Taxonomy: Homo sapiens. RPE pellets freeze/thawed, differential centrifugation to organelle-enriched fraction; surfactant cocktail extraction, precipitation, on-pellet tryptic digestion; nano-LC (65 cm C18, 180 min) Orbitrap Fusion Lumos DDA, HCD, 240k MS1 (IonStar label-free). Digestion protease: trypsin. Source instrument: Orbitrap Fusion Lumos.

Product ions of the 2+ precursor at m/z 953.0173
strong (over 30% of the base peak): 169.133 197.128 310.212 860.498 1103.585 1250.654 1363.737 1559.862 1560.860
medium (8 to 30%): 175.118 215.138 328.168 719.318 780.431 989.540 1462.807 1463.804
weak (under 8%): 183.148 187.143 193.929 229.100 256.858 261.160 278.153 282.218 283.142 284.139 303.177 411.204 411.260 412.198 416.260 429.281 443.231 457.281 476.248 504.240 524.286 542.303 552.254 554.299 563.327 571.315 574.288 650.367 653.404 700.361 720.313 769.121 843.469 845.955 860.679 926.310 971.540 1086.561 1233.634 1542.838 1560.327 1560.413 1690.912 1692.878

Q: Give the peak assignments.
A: y1 +R = 175.118, y2 +Q = 303.177, y3 +L = 416.260, y4 +F = 563.327, y5 +S = 650.367, y7 +PL = 860.498, y8 +E = 989.540, y9 +N = 1103.585, y10 +F = 1250.654, y11 +I = 1363.737, y12 +V = 1462.807, y13 +P = 1559.862, y13++ = 780.431, y14 +M = 1690.912, y14++ = 845.955, b2 +IT = 215.138, b4 +MP = 443.231, b5 +V = 542.303, y7-NH3 = 843.469, y8-H2O = 971.540, y9-NH3 = 1086.561, y10-NH3 = 1233.634, y13-NH3 = 1542.838, b2-H2O = 197.128, b3-H2O = 328.168, b5-H2O = 524.286, a2 = 187.143, int MP = 229.100, int IF = 261.160, int PVI = 310.212, int PVIF = 457.281, int SFLQ = 476.248, y12 isotope = 1463.804, y13 isotope = 1560.860

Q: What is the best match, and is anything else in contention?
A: ITMPVIFNEPLSFLQR (prob. 99%)